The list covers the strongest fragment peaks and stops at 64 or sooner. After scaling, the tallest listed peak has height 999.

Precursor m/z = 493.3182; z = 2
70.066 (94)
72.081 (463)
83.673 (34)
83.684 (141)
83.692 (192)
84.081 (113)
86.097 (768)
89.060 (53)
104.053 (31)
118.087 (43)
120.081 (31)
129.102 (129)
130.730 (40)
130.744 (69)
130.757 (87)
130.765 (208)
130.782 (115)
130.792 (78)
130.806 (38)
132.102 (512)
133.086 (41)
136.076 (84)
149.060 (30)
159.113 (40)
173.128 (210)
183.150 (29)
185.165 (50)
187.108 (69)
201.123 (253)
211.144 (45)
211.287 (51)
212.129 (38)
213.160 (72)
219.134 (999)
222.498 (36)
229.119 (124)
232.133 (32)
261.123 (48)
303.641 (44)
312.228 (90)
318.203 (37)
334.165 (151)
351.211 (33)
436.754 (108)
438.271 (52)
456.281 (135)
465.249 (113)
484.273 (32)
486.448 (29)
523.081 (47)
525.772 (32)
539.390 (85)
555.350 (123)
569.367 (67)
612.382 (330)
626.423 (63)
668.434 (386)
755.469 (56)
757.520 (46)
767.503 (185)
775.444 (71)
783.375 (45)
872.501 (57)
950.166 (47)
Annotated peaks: 72.081 imm. V; 84.081 imm. K-NH3; 86.097 imm. L/I; 132.102 y1; 159.113 internal VS-CO; 185.165 internal VL-CO; 187.108 internal VS; 201.123 a2; 213.160 internal VL; 219.134 y2; 229.119 b2; 312.228 internal VVL; 318.203 y3; 438.271 b4-H2O; 456.281 b4; 555.350 b5; 668.434 b6; 757.520 y7; 767.503 b7
Match: VEKVVLVSL 99%
Formula: C46H84N10O13; Theoretical neutral mass: 984.6219 Da; Precursor error: -0.1 ppm; Matched intensity: 57%; Backbone bonds with an ion: 6 of 8; Protein: Complement C3 (C3, P01024); Taxon: Homo sapiens; Measured neutral mass: 984.622 Da; Stretches of unproven order: V1-E2, K3-V4

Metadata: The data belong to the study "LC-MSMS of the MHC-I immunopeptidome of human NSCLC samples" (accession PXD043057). Taxonomy: Homo sapiens. Conditions of this sample: material: lung tumor tissue; clinical group: non-small cell lung carcinoma; extract: MHC class I immunoprecipitation (W6/32), eluted peptides. Keep in mind that nobody digested this sample with a protease before measuring it. Mass spectrometer: orbitrap.